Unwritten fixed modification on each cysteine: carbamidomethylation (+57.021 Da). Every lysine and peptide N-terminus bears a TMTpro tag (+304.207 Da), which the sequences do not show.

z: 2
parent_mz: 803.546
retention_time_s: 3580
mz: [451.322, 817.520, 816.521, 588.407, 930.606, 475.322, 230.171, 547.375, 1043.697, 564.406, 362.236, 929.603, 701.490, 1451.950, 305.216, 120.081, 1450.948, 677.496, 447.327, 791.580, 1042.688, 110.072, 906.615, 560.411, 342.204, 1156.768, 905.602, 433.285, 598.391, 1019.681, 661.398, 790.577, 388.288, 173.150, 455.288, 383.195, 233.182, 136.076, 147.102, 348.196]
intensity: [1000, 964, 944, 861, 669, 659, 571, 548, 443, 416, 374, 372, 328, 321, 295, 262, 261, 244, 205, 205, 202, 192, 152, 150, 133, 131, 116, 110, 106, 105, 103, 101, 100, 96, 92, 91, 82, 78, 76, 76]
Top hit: GLLIDLLIK, 99%
Mods: only the fixed ones; Chemical formula: C64[13C]14H138N12[15N]4O18; Calculated monoisotopic mass: 1605.0726 Da; Share of listed intensity explained: 65%; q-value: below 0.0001; Protein: Rab proteins geranylgeranyltransferase component A 1 (Chm, Q9QXG2); Residues: 252-260; Residues whose order the peaks leave open: none
What each peak is: 451.322 y1 +K, 564.406 y2 +I, 677.496 y3 +L, 790.577 y4 +L, 905.602 y5 +D, 362.236 b1 +G, 475.322 b2 +L, 588.407 b3 +L, 701.490 b4 +I, 816.521 b5 +D, 929.603 b6 +L, 1042.688 b7 +L, 547.375 y2-NH3, 447.327 a2, 560.411 a3, 342.204 internal LID, 455.288 internal LLID, 305.216 whole tag, 817.520 b5 13C

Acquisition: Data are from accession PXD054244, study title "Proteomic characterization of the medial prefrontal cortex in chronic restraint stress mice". The material is from Mus musculus. Sample details: material: medial prefrontal cortex. The peptides come from proteins digested with trypsin. Acquisition instrument: Orbitrap Fusion Lumos.